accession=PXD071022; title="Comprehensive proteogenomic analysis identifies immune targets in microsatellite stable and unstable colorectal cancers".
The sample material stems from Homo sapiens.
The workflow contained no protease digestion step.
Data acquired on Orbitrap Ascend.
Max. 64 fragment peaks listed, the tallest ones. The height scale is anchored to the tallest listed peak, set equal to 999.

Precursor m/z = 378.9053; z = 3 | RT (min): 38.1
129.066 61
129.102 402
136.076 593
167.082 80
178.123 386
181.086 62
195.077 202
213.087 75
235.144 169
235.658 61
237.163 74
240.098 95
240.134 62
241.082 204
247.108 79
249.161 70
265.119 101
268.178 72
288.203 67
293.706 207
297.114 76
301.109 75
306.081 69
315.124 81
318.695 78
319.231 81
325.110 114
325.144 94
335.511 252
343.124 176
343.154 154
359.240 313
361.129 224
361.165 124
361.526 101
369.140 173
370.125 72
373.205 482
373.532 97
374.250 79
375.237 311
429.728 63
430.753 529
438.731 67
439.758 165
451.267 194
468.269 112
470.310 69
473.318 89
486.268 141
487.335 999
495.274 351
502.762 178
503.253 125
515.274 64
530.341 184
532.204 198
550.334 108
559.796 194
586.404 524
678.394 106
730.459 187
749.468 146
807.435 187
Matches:
1) KYLTVNKRL [55%]
2) KKEGKIYRL [10%]
Fragment assignments, assuming the first: 136.08 imm(Y), 730.46 y6, 530.34 y4, 288.20 y2
Looks chimeric with: QEEYVKRAL, charge 3, m/z 379.21; its peaks: 359.24 y3, 487.34 y4, 586.40 y5, 749.47 y6